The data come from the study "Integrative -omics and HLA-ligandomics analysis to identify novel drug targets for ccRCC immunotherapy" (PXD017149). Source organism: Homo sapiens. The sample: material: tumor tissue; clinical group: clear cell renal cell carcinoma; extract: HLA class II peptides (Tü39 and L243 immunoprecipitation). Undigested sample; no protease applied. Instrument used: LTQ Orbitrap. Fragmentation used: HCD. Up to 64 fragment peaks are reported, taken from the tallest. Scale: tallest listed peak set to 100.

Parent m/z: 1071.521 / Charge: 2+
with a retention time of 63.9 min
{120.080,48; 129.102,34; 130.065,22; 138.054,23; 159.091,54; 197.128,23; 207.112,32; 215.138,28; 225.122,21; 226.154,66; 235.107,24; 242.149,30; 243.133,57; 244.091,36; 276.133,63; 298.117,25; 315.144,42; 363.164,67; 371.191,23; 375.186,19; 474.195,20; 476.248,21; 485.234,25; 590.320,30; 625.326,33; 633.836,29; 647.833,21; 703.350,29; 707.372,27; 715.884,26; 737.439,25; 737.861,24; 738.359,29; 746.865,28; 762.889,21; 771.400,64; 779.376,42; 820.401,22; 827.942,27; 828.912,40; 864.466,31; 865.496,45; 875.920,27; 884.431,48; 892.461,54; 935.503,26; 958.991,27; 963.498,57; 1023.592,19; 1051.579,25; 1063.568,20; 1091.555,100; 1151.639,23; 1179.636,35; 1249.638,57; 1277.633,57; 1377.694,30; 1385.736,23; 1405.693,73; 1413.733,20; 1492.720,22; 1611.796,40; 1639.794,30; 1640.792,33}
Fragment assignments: 120.080 [imm. F], 159.091 [imm. W], 244.091 [y3-H2O], 363.164 [internal QSF], 371.191 [internal QLE], 375.186 [y4], 476.248 [internal SFQL], 485.234 [y5-H2O], 703.350 [b12++], 737.861 [b13-H2O++], 738.359 [b13-NH3++], 746.865 [b13++], 779.376 [b7], 820.401 [b14++], 864.466 [a8], 875.920 [b15-NH3++], 884.431 [b15++], 892.461 [b8], 935.503 [a9], 963.498 [b9], 1063.568 [a10], 1091.555 [b10], 1249.638 [a11], 1277.633 [b11], 1377.694 [a12], 1405.693 [b12], 1492.720 [b13], 1611.796 [a14], 1639.794 [b14], 1640.792 [b14 iso1]
Assignment: [Gln->pyro-Glu]-QDPKGNRIAQWQSFQLEGG
P(correct): 99%
Modifications: cyclisation to pyroglutamate on the N-terminus
Elemental formula: C94H140N28O30
Calculated mass: 2141.0290 Da
Bond coverage: 9 of 18